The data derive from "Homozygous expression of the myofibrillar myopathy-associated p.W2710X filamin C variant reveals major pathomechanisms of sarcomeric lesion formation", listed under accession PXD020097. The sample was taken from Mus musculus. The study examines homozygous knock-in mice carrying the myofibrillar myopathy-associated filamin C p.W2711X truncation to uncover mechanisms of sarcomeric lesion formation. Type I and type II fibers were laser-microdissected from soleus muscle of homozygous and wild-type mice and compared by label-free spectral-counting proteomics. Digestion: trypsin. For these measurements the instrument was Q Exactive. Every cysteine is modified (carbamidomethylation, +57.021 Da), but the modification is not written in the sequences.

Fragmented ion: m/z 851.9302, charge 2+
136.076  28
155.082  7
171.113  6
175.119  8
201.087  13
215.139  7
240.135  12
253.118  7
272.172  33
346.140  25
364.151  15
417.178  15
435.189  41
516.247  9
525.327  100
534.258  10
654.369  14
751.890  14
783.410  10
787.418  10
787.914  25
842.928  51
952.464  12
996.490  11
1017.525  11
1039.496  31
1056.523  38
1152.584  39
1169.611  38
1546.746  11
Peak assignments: 175.12 (y1 +R) | 272.17 (y2 +P) | 525.33 (y4 +PR) | 654.37 (y5 +E) | 783.41 (y6 +E) | 1056.52 (y8 +SW) | 1169.61 (y9 +L) | 751.89 (y12(2+) +YAV) | 787.42 (y13(2+) +A) | 201.09 (b2 +EA) | 364.15 (b3 +Y) | 435.19 (b4 +A) | 534.26 (b5 +V) | 952.46 (y7-NH3) | 1039.50 (y8-NH3) | 1152.58 (y9-NH3) | 346.14 (b3-H2O) | 417.18 (b4-H2O) | 516.25 (b5-H2O) | 842.93 (parent-H2O(2+)) | 171.11 (AV internal) | 136.08 (imm Y)
Top candidate: EAYAVLSWEEPRPR (99%)
Theoretical neutral mass: 1701.8475 Da; Precursor error: -1.0 ppm; Matched intensity: 86%; Source protein: Myomesin-3 (Myom3, A2ABU4); Residues: 515-528; Protein's organism: Mus musculus; Order not shown by the fragments: S7-W8, P11-R12